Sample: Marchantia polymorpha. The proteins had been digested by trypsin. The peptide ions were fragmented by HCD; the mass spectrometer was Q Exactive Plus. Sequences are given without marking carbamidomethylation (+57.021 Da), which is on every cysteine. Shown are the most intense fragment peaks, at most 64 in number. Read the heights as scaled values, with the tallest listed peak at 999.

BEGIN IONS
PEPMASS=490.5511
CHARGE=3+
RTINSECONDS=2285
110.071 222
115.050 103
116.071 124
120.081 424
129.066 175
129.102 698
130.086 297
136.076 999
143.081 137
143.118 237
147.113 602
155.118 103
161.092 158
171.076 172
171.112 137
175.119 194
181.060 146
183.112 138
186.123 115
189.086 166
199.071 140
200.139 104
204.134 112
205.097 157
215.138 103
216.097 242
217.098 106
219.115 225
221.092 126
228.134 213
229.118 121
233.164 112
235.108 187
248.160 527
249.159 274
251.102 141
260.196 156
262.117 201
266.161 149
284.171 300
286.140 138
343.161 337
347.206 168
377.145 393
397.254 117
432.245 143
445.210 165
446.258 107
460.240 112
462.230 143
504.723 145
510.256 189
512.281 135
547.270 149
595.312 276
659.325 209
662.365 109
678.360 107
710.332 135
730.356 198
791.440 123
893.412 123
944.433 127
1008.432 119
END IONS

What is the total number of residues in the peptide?
Peptide length = 12 residues.

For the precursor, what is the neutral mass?
1468.631 Da, from (m/z − 1.00728) × 3.

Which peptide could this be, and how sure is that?
TNM[+15.9949]VDYAM[+15.9949]DIHK
Match probability: 99%

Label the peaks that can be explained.
immonium H at 110.07, y1-H2O at 129.10, y1-NH3 at 130.09, immonium Y at 136.08, y1 at 147.11, b2-NH3 at 199.07, b2 at 216.10, y2-H2O at 266.16, y2 at 284.17, y3 at 397.25, y8^2+ at 504.72, y4 at 512.28, y5 at 659.33, y6 at 730.36, y7 at 893.41, y8 at 1008.43

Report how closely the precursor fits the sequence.
Calc. m/z 490.5515, error -0.8 ppm.

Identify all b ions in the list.
b2.